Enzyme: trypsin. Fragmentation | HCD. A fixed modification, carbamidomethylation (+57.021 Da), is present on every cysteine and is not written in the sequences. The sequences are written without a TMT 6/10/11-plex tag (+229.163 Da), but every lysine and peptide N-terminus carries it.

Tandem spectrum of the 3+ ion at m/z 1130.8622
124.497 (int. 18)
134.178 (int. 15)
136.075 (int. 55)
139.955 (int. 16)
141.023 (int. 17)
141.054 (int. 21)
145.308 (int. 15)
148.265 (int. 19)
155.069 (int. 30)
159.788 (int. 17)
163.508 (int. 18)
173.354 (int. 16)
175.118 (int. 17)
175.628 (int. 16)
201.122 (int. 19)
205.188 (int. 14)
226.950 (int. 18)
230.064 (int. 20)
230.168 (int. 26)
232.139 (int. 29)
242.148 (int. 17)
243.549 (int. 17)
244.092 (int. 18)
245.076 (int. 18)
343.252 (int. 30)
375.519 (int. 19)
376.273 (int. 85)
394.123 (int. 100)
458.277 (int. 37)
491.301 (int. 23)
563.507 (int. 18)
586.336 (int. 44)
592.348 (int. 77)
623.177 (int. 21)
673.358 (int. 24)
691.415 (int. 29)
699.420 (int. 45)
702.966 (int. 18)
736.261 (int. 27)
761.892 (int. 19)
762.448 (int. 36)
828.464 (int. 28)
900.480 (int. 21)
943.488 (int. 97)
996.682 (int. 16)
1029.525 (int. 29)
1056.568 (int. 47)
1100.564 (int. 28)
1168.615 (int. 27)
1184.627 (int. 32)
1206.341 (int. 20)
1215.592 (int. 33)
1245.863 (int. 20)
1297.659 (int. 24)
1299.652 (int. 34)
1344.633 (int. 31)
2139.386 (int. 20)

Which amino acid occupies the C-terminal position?
Arginine (R)

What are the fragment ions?
175.118: y1 | 232.139: y2 | 673.358: y6 | 1029.525: y9 | 1100.564: y10 | 1215.592: y11 | 1344.633: y12 | 343.252: b1 | 458.277: b2 | 586.336: b3 | 699.420: b4 | 828.464: b5 | 943.488: b6 | 1056.568: b7 | 1184.627: b8 | 1299.652: b9 | 242.148: int ALG | 230.168: cleaved tag

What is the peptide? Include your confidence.
1) IDQIEDLQDQLEDMMEDANEIQEALGR (0.98)

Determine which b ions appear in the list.
b1, b2, b3, b4, b5, b6, b7, b8 and b9.

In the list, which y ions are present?
y1, y2, y6, y9, y10, y11 and y12.

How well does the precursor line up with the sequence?
The calculated m/z equals 1130.8675; accordingly, the error equals -4.7 ppm.

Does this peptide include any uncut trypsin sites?
The peptide contains none.